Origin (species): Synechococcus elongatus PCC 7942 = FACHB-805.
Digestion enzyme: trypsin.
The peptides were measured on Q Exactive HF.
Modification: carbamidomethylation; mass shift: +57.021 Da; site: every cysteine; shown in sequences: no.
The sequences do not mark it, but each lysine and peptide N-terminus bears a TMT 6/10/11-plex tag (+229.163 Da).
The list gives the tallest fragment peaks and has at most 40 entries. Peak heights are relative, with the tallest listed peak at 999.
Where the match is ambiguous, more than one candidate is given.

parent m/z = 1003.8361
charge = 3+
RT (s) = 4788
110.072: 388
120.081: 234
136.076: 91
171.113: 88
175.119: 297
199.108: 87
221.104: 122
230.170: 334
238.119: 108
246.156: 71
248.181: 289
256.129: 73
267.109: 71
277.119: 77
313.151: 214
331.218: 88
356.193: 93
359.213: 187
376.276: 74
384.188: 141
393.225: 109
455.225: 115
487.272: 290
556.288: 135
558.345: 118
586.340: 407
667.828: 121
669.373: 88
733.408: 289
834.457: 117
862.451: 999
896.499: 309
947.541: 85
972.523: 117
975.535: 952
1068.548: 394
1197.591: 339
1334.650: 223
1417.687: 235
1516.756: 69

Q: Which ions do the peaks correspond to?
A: 175.119 [y1+]; 246.156 [y2+]; 393.225 [y3+]; 556.288 [y4+]; 669.373 [y5+]; 896.499 [y7+]; 1068.548 [y9+]; 1197.591 [y10+]; 1334.650 [y11+]; 667.828 [y11++]; 359.213 [b1+]; 487.272 [b2+]; 586.340 [b3+]; 733.408 [b4+]; 862.451 [b5+]; 975.535 [b6+]; 1417.687 [y12-CH4SO+]; 1516.756 [y13-CH4SO+]; 331.218 [a1+]; 558.345 [a3+]; 834.457 [a5+]; 947.541 [a6+]; 171.113 [internal AV]; 199.108 [internal PT]; 238.119 [internal PTG-H2O]; 256.129 [internal PTG]; 267.109 [internal HE]; 277.119 [internal FE]; 313.151 [internal PTGG]; 384.188 [internal PTGGA]; 455.225 [internal PTGGAA]; 110.072 [immonium H]; 120.081 [immonium F]; 136.076 [immonium Y]; 230.170 [intact tag]

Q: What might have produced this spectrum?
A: EQVFELPTGGAAVM[+15.9949]HEGDNLLYFAR [99%]

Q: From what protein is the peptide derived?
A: Photosystem I reaction center subunit II (psaD, P23076, Synechococcus sp.), residues 38 to 62 (shared; other genes: 1).

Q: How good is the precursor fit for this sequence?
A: The calculated m/z equals 1003.8374; accordingly, the error equals -1.3 ppm.

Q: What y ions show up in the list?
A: y1, y2, y3, y4, y5, y7, y9, y10 and y11.

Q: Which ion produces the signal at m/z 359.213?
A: The ion b1+ accounts for m/z 359.213: the first residue (E), charge 1+.